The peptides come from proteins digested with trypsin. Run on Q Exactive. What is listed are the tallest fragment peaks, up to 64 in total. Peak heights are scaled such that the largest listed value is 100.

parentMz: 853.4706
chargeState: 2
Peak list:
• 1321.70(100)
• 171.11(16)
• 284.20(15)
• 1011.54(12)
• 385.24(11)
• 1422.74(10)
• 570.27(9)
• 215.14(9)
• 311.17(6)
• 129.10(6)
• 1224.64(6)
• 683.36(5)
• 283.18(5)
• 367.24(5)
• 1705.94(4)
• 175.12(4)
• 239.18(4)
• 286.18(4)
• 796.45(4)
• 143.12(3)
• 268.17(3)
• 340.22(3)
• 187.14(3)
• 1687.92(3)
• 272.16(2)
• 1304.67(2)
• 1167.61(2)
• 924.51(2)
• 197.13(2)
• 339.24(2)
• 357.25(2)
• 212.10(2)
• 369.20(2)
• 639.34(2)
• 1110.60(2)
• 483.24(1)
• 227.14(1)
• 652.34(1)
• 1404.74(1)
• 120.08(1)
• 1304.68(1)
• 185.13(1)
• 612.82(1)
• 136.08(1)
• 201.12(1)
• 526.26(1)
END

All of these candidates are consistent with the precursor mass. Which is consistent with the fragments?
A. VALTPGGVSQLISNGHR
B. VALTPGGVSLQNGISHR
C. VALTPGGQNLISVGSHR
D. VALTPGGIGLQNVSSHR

A
Matching the b and y ions to the spectrum gives 16 for A, 13 for B, 10 for C and 10 for D.

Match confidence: 99%
Peak identities: a2 at 143.12 | b2 at 171.11 | y1 at 175.12 | AL internal at 185.13 | LT-CO internal at 187.14 | LT-H2O internal at 197.13 | IS internal at 201.12 | PGG internal at 212.10 | LT internal at 215.14 | ALT-H2O internal at 268.17 | b3 at 284.20 | ALT internal at 286.18 | PGGV internal at 311.17 | a4 at 357.25 | b4-H2O at 367.24 | y3 at 369.20 | b4 at 385.24 | y4 at 483.24 | PGGVSQ internal at 526.26 | y5 at 570.27 | y12^2+ at 612.82 | y13-H2O^2+ at 652.34 | y6 at 683.36 | y7 at 796.45 | y8 at 924.51 | y9 at 1011.54 | y10 at 1110.60 | y12 at 1224.64 | y13-NH3 at 1304.67 | y13 at 1321.70 | y14-H2O at 1404.74 | y14 at 1422.74 | precursor at 1705.94